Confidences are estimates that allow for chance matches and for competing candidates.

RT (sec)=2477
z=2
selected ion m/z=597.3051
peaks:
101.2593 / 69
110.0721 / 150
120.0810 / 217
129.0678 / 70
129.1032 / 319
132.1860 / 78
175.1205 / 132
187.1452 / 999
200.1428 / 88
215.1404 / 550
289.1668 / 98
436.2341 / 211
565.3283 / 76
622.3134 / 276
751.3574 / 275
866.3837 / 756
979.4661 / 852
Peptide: TLLDEWFGGR
Chance of being right: 99%
Modifications: none
Mass error: +6.7 ppm
Backbone bonds with an ion: 7 of 9
Precursor neutral mass: 1192.596 Da
Labelled peaks: 187.15 a2; 979.47 y8; 866.38 y7; 215.14 b2; 622.31 y5; 751.36 y6; 120.08 F immonium; 436.23 y4; 175.12 y1; 289.17 y3

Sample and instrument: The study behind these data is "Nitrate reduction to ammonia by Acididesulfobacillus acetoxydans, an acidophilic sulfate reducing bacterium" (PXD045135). The sample analysed here came from Acididesulfobacillus acetoxydans. Conditions of this sample: strain: DSM 29876; material: cells; medium: anoxic basal medium with glycerol and yeast extract; time: mid-exponential phase; treatment: sulfate as electron acceptor (20 mM sulfate). The peptides come from proteins digested with trypsin. Instrument: Orbitrap Exploris 480, HCD.